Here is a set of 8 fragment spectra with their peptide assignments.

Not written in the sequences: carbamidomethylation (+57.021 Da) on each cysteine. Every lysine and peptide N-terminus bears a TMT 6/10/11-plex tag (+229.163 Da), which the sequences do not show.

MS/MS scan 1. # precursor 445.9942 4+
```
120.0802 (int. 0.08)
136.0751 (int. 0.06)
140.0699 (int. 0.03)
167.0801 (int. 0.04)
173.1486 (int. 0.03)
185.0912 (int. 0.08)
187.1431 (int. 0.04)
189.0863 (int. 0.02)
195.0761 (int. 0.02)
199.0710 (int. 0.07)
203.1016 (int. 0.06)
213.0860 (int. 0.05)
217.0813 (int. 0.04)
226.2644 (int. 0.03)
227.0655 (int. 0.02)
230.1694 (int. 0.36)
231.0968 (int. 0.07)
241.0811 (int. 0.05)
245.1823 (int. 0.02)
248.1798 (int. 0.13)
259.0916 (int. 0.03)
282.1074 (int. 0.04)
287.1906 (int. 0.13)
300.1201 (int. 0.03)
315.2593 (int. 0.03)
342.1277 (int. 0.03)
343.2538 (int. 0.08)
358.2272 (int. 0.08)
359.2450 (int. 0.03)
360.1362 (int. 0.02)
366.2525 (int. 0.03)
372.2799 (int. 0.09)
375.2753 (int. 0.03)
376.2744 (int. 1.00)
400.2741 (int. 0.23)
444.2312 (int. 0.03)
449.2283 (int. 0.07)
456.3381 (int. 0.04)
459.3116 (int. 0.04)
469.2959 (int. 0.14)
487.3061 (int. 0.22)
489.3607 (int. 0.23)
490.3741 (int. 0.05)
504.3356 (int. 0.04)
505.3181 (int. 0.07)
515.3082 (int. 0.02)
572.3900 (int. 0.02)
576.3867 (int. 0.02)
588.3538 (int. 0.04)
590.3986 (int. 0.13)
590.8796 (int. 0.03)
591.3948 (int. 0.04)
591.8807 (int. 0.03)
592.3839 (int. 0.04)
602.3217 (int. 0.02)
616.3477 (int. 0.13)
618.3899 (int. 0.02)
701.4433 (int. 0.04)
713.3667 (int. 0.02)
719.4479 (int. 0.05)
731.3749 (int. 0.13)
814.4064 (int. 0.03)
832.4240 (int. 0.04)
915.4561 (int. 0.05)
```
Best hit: GLSEDTTEETLK - 99%
Mods: only the fixed ones
Cleavages seen: 9 of 11
Protein match: Nucleolin (NCL, P19338)
Location: 578-589
Organism: Homo sapiens
Order not shown by the fragments: T7-E8, E9-T10
Interpreted peaks:
internal TT-H2O: 185.0912
internal SE-CO: 189.0863
internal SE-H2O: 199.0710
internal TT: 203.1016
internal TE-H2O: 213.0860
internal SE: 217.0813
cleaved tag: 230.1694
internal TE: 231.0968
internal EE-H2O: 241.0811
y2(2+): 245.1823
internal EE: 259.0916
b1: 287.1906
internal TEE-H2O: 342.1277
y1-NH3: 359.2450
internal TEE: 360.1362
a2: 372.2799
y1: 376.2744
b2: 400.2741
a3: 459.3116
b3-H2O: 469.2959
b3: 487.3061
y2: 489.3607
y3-H2O: 572.3900
a4: 588.3538
b4: 616.3477
y4-H2O: 701.4433
b5-H2O: 713.3667
y4: 719.4479
b5: 731.3749
b6-H2O: 814.4064
b6: 832.4240
b7-H2O: 915.4561

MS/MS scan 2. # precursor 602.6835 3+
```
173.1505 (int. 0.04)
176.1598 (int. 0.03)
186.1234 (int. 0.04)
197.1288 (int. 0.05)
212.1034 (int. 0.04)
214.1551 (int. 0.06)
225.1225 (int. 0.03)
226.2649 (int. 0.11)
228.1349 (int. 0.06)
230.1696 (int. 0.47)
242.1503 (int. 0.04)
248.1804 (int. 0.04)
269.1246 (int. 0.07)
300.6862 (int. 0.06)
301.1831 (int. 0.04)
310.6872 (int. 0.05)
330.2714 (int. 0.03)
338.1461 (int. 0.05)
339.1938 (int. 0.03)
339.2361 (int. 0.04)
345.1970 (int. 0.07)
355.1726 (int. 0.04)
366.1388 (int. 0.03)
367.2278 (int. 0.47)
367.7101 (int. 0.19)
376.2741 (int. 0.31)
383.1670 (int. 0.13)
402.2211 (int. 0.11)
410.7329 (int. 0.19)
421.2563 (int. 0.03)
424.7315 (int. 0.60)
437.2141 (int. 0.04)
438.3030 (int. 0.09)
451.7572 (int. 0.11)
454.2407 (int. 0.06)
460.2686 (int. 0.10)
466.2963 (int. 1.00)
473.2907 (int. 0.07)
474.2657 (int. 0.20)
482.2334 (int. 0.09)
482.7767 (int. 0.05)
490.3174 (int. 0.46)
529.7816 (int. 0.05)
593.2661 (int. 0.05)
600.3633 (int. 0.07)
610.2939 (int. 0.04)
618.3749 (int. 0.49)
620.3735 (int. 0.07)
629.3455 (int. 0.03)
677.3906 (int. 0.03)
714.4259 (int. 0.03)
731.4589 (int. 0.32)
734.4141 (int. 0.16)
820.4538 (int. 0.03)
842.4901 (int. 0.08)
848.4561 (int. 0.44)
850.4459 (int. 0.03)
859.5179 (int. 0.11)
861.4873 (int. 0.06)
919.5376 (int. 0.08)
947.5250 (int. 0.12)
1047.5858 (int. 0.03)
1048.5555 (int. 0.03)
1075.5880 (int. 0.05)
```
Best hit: HVPGGGNVQIQNK - 99%
Mods: only the fixed ones
Cleavages seen: 11 of 12
Protein match: Microtubule-associated protein 4 (MAP4, P27816)
Location: 1016-1028
Organism: Homo sapiens
Order not shown by the fragments: P3-G4
Interpreted peaks:
internal VP: 197.1288
internal PGG: 212.1034
internal QI-CO: 214.1551
internal VQ: 228.1349
cleaved tag: 230.1696
internal QI: 242.1503
internal PGGG: 269.1246
b4(2+): 310.6872
a1: 339.2361
b1: 367.2278
b6(2+): 367.7101
y1: 376.2741
internal PGGGN: 383.1670
b7(2+): 424.7315
a2: 438.3030
b2: 466.2963
y2-NH3: 473.2907
b8(2+): 474.2657
internal PGGGNV: 482.2334
y2: 490.3174
b9-NH3(2+): 529.7816
y3-H2O: 600.3633
y3: 618.3749
b4: 620.3735
b5: 677.3906
y4-NH3: 714.4259
y4: 731.4589
b6: 734.4141
y5-NH3: 842.4901
b7: 848.4561
y5: 859.5179
b8: 947.5250
a9: 1047.5858
b9: 1075.5880

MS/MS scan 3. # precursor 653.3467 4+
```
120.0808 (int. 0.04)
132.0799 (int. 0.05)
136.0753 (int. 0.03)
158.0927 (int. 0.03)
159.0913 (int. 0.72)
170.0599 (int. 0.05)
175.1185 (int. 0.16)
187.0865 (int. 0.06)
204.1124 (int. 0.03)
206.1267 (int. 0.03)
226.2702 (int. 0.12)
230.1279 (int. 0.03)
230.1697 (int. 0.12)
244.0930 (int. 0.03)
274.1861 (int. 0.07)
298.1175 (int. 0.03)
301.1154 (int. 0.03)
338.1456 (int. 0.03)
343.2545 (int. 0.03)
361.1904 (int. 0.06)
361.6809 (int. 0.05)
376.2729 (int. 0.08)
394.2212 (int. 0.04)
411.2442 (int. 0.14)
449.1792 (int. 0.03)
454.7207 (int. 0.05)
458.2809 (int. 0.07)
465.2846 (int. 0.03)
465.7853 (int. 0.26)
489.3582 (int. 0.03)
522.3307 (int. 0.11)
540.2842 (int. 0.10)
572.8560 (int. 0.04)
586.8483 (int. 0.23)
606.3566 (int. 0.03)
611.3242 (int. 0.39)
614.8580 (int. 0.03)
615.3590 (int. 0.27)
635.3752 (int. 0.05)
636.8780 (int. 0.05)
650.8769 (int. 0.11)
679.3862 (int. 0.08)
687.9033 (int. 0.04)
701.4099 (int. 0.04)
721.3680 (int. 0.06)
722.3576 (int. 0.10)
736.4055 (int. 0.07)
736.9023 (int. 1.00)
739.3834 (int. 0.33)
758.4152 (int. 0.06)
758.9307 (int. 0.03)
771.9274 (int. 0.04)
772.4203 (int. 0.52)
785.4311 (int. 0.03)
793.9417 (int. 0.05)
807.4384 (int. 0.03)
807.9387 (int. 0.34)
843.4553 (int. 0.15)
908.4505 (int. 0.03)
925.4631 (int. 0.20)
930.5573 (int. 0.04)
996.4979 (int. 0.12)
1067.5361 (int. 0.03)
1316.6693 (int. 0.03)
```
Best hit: LDKDLEGAGDAAAWQAEHVR - 99%
Mods: only the fixed ones
Cleavages seen: 18 of 19
Protein match: Protein adenylyltransferase SelO, mitochondrial (SELENOO, Q9BVL4)
Location: 566-585
Organism: Homo sapiens
Order not shown by the fragments: K3-D4
Interpreted peaks:
y1-NH3: 158.0927
immonium W: 159.0913
y1: 175.1185
y3(2+): 206.1267
cleaved tag: 230.1697
internal AGD: 244.0930
y2: 274.1861
internal GAGD: 301.1154
internal AEH: 338.1456
b1: 343.2545
y6-H2O(2+): 361.1904
y6-NH3(2+): 361.6809
y3-NH3: 394.2212
y3: 411.2442
y7-NH3(2+): 454.7207
b2: 458.2809
b4(2+): 465.7853
b5(2+): 522.3307
y4: 540.2842
b6(2+): 586.8483
b7-H2O(2+): 606.3566
y5: 611.3242
b7(2+): 615.3590
b8(2+): 650.8769
b9(2+): 679.3862
y6-H2O: 721.3680
y6-NH3: 722.3576
b10(2+): 736.9023
y6: 739.3834
b11(2+): 772.4203
b12(2+): 807.9387
b13(2+): 843.4553
y7: 925.4631
b4: 930.5573
y8: 996.4979
y9: 1067.5361

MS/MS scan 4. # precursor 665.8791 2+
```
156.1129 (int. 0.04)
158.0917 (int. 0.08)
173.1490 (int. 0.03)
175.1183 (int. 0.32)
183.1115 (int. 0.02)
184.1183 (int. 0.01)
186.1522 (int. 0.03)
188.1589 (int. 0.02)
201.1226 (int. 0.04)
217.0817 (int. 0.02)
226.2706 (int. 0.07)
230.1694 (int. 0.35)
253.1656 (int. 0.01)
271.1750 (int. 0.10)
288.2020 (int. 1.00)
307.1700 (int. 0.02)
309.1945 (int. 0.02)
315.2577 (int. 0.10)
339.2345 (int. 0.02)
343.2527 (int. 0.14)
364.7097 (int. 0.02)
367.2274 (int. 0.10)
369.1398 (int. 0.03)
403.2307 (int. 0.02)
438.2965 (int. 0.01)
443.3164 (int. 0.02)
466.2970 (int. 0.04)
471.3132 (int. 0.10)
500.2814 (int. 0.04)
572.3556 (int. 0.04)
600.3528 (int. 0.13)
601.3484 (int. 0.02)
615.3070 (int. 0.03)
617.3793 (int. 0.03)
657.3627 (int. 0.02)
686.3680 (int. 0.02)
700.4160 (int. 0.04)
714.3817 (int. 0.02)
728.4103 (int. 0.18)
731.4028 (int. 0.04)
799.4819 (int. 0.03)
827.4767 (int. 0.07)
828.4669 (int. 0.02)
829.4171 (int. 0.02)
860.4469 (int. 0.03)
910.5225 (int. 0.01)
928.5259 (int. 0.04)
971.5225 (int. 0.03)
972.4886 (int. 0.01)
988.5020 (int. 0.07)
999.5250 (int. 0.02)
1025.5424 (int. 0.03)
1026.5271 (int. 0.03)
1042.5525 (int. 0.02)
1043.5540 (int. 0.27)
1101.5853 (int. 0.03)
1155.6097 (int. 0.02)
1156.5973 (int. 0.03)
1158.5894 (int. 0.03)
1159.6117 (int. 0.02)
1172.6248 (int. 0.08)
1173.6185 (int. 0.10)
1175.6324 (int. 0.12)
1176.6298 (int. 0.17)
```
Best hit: LQEQVTDLR - 99%
Mods: only the fixed ones
Cleavages seen: 8 of 8
Protein match: Nucleoprotein TPR (TPR, P12270)
Location: 700-708
Organism: Homo sapiens
Order not shown by the fragments: none
Interpreted peaks:
y1-NH3: 158.0917
y1: 175.1183
internal VT-H2O: 183.1115
internal VT: 201.1226
internal TD: 217.0817
cleaved tag: 230.1694
y2-NH3: 271.1750
y2: 288.2020
a1: 315.2577
b1: 343.2527
y3: 403.2307
a2: 443.3164
b2: 471.3132
a3: 572.3556
b3: 600.3528
prec-NH3(2+): 657.3627
a4: 700.4160
y6-NH3: 714.3817
b4: 728.4103
y6: 731.4028
a5: 799.4819
b5: 827.4767
y7: 860.4469
b6-H2O: 910.5225
b6: 928.5259
y8: 988.5020
b7-H2O: 1025.5424
b7-NH3: 1026.5271
b7: 1043.5540

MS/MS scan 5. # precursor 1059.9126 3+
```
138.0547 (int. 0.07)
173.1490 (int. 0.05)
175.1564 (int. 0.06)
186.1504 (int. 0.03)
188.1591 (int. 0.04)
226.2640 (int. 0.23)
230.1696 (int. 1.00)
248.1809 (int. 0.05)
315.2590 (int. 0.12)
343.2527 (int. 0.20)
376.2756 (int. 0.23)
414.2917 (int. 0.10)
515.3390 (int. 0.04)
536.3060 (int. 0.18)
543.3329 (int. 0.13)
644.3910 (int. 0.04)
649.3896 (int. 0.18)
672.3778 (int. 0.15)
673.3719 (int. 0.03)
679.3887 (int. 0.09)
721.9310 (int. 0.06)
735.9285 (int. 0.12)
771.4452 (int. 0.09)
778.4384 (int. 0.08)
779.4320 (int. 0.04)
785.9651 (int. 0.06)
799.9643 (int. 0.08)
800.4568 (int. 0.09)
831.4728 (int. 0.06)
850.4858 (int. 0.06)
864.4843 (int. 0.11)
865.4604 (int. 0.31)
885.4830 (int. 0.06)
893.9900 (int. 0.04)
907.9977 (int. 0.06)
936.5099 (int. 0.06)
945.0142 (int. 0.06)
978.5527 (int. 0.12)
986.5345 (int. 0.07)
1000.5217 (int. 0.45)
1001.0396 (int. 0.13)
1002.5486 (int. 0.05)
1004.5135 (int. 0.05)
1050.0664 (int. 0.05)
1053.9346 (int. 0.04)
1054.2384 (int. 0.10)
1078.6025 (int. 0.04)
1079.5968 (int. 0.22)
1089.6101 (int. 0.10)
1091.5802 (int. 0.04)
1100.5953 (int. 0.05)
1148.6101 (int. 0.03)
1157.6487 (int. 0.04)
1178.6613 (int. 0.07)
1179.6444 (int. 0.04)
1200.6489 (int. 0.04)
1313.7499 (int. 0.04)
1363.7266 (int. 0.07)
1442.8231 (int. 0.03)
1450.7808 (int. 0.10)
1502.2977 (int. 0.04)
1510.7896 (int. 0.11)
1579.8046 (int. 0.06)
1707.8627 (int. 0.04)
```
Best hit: LAEEVNDKLQESGQVTISELCK - 99%
Mods: only the fixed ones
Cleavages seen: 21 of 21
Protein match: E3 UFM1-protein ligase 1 (UFL1, O94874)
Location: 123-144
Organism: Homo sapiens
Order not shown by the fragments: none
Interpreted peaks:
cleaved tag: 230.1696
a1: 315.2590
b1: 343.2527
y1: 376.2756
b2: 414.2917
a3: 515.3390
y2: 536.3060
b3: 543.3329
y3: 649.3896
b4: 672.3778
y10-H2O(2+): 673.3719
b8(2+): 679.3887
b9(2+): 735.9285
b5: 771.4452
y4: 778.4384
b10(2+): 799.9643
b11(2+): 864.4843
y5: 865.4604
b6: 885.4830
b12(2+): 907.9977
b13(2+): 936.5099
y6: 978.5527
b7: 1000.5217
b15(2+): 1050.0664
prec-NH3(3+): 1054.2384
y7: 1079.5968
y15(2+): 1089.6101
b16-H2O(2+): 1091.5802
b16(2+): 1100.5953
b17-NH3(2+): 1148.6101
y8: 1178.6613
b18(2+): 1200.6489
y10: 1363.7266
y11: 1450.7808
y12: 1579.8046
y13: 1707.8627

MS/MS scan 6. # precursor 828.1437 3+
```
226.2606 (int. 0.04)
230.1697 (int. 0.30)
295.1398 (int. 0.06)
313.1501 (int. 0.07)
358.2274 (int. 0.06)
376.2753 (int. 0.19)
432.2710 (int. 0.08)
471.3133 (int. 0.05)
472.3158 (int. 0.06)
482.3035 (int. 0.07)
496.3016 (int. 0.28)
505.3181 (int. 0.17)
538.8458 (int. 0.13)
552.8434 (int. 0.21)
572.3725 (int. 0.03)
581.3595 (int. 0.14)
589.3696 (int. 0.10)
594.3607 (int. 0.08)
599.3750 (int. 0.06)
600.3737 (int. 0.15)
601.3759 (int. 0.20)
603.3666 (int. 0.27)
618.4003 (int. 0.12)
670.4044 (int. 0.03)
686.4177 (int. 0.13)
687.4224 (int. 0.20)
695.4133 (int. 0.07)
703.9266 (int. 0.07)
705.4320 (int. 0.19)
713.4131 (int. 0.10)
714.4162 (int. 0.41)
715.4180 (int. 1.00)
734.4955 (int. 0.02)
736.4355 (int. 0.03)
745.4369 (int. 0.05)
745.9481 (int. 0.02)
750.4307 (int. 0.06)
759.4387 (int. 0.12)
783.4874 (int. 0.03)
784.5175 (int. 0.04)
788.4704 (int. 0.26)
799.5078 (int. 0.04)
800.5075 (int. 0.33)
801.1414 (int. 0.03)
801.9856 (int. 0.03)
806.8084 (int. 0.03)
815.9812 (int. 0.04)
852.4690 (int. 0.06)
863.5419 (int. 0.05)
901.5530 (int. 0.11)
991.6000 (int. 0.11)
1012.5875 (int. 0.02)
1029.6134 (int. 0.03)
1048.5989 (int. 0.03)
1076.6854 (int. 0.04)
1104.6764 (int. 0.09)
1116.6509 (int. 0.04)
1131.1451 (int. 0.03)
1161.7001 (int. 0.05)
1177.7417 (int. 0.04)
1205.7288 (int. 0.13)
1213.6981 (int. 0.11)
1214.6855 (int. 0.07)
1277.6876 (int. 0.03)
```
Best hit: FKEQLTPSQIM(ox)SLEK - 99%
Mods: oxidation on M11
Cleavages seen: 12 of 14
Protein match: Transcription factor A, mitochondrial (TFAM, Q00059)
Location: 117-131
Organism: Homo sapiens
Order not shown by the fragments: F1-K2, P7-S8
Interpreted peaks:
cleaved tag: 230.1697
internal PSQ-H2O: 295.1398
internal PSQ: 313.1501
y1: 376.2753
b3(2+): 432.2710
b4(2+): 496.3016
y2: 505.3181
b5(2+): 552.8434
b6-H2O(2+): 594.3607
y3-NH3: 601.3759
b6(2+): 603.3666
y3: 618.4003
y4-H2O: 687.4224
b8(2+): 695.4133
y4: 705.4320
b2: 734.4955
b9-H2O(2+): 750.4307
b9(2+): 759.4387
y5-CH4SO: 788.4704
prec-CH4SO(3+): 806.8084
b10(2+): 815.9812
y5: 852.4690
b3: 863.5419
y6-CH4SO: 901.5530
b4: 991.6000
y7-CH4SO: 1029.6134
a5: 1076.6854
b5: 1104.6764
y8-CH4SO: 1116.6509
b6: 1205.7288
y9-CH4SO: 1213.6981
y9: 1277.6876

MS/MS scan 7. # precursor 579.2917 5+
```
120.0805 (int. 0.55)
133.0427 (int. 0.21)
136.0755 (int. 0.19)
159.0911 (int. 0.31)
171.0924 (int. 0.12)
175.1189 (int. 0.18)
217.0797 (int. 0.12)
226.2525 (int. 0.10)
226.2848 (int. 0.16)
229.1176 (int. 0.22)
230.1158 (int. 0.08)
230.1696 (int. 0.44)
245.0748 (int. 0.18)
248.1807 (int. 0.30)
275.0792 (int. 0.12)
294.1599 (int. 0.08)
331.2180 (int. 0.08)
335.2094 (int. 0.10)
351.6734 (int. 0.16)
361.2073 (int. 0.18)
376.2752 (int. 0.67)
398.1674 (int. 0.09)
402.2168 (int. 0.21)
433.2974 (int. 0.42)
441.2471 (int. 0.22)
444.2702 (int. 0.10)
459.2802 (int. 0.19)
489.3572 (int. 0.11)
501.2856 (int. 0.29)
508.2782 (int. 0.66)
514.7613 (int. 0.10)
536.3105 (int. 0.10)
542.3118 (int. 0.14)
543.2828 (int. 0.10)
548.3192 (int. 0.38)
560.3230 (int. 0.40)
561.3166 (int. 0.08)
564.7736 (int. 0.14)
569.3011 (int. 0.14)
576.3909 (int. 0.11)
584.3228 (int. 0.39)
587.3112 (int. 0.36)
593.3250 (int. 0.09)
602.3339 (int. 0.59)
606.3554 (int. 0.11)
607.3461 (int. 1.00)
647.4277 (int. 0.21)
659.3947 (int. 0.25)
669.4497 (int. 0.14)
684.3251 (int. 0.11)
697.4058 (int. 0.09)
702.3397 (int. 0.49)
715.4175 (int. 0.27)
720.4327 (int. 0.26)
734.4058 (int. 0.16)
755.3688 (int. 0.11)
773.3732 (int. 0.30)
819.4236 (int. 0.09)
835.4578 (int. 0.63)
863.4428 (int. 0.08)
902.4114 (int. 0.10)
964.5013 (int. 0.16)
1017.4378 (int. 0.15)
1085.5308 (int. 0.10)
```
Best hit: TQTVCNFTDGALVQHQEWDGK - 99%
Mods: only the fixed ones
Cleavages seen: 10 of 20
Order not shown by the fragments: N6-Q16
Interpreted peaks:
immonium F: 120.0805
immonium C(cam): 133.0427
immonium W: 159.0911
cleaved tag: 230.1696
b1: 331.2180
y1: 376.2752
y2: 433.2974
b2: 459.2802
b3-H2O: 542.3118
y3: 548.3192
b3: 560.3230
b4: 659.3947
y4: 734.4058
b5: 819.4236
y5: 863.4428

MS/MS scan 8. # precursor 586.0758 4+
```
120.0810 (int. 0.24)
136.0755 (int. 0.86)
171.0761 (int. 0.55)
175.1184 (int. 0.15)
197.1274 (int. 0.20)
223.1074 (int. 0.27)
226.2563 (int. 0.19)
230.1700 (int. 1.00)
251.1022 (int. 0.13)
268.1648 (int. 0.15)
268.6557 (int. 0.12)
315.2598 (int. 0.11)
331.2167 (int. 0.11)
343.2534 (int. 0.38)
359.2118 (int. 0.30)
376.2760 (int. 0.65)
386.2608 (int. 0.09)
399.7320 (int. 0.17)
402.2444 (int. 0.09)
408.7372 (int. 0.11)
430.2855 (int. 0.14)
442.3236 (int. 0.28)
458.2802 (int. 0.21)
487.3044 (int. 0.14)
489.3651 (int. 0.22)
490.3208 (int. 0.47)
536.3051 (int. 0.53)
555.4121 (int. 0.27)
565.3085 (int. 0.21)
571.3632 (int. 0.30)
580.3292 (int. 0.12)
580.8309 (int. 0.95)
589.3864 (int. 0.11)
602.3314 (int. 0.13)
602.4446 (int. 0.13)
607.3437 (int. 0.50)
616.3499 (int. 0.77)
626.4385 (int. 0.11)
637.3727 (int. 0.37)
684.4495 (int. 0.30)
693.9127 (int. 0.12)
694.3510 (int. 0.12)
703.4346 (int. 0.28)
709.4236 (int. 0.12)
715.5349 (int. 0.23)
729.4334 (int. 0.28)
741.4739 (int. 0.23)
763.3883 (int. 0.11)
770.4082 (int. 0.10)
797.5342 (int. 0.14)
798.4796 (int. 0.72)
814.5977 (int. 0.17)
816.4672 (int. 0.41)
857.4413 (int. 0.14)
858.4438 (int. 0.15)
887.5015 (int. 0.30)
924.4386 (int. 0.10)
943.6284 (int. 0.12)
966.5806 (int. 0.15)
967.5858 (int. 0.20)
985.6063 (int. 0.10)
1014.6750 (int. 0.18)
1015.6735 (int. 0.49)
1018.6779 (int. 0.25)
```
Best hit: IFVGGIKEDTEEYNLR - 99%
Mods: only the fixed ones
Cleavages seen: 10 of 15
Protein match: Heterogeneous nuclear ribonucleoprotein A3 (HNRNPA3, P51991)
Location: 128-143
Organism: Homo sapiens
Order not shown by the fragments: K7-D9, T10-E11, N14-L15
Interpreted peaks:
immonium F: 120.0810
immonium Y: 136.0755
y1: 175.1184
cleaved tag: 230.1700
a1: 315.2598
b1: 343.2534
y3: 402.2444
b2: 490.3208
y4: 565.3085
b3: 589.3864
y5: 694.3510
b5: 703.4346
b9(2+): 709.4236
y10(2+): 763.3883
y7: 924.4386

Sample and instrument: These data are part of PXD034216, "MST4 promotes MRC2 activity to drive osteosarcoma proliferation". This sample is of Homo sapiens origin. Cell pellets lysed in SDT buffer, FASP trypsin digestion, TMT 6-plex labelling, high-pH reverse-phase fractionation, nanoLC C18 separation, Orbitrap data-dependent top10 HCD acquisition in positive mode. Digested with trypsin. Acquisition: HCD on Orbitrap Fusion.